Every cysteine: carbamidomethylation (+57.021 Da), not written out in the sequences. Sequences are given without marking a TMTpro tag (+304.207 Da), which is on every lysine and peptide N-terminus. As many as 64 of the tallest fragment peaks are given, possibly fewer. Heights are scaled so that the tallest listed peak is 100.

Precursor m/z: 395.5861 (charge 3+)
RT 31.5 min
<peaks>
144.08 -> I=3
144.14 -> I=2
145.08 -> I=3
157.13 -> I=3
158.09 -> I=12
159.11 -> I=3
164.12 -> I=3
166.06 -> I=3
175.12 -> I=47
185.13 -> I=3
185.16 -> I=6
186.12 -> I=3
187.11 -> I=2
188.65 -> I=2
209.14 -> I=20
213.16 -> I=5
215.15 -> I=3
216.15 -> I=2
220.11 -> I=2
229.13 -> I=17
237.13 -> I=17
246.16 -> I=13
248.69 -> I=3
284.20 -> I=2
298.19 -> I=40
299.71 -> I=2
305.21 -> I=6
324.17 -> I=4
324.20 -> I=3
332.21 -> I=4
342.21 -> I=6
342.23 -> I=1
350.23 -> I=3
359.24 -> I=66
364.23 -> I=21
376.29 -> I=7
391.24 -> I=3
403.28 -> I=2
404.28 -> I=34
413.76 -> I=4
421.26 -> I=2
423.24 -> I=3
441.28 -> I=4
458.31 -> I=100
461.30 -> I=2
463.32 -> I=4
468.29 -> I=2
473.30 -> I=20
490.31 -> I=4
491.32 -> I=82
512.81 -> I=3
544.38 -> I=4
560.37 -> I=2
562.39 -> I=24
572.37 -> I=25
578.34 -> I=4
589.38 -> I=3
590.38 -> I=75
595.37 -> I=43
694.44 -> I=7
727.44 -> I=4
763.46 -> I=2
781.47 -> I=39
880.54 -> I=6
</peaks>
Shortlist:
* VSVHVLAR: high
Elemental formula: C47[13C]7H94N14[15N]2O13 | Monoisotopic mass: 1183.7362 Da | Explained intensity: 92% | From protein: Insulin-degrading enzyme (Ide, Q9JHR7) | Neutral mass: 1183.736 Da | Order not fixed by the main ion series: none
Fragment ions: y1 at 175.12 | y2 at 246.16 | y3 at 359.24 | y4 at 458.31 | y5 at 595.37 | y5²⁺ at 298.19 | y6 at 694.44 | y7 at 781.47 | y7²⁺ at 391.24 | b1 at 404.28 | b2 at 491.32 | b3 at 590.38 | b4 at 727.44 | b4²⁺ at 364.23 | b5²⁺ at 413.76 | y1-NH3 at 158.09 | y2-NH3 at 229.13 | y3-NH3 at 342.21 | y4-NH3 at 441.28 | y5-NH3 at 578.34 | y7-H2O at 763.46 | b2-H2O at 473.30 | b3-H2O at 572.37 | a1 at 376.29 | a2 at 463.32 | a3 at 562.39 | int. LA-CO at 157.13 | int. SV-CO at 159.11 | int. LA at 185.13 | int. VL-CO at 185.16 | int. SV at 187.11 | int. VH-CO at 209.14 | int. VL at 213.16 | int. VH at 237.13 | int. VLA at 284.20 | int. SVH at 324.17 | int. HVLA at 421.26 | int. SVHV at 423.24 | tag ion at 305.21

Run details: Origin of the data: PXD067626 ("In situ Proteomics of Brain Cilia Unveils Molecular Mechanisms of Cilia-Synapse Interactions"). Species of origin: Mus musculus. Experimental condition: extract: streptavidin-enriched biotinylated proteins; fraction: fraction 9. Enzymatic digestion was performed using trypsin. The fragments were produced by HCD.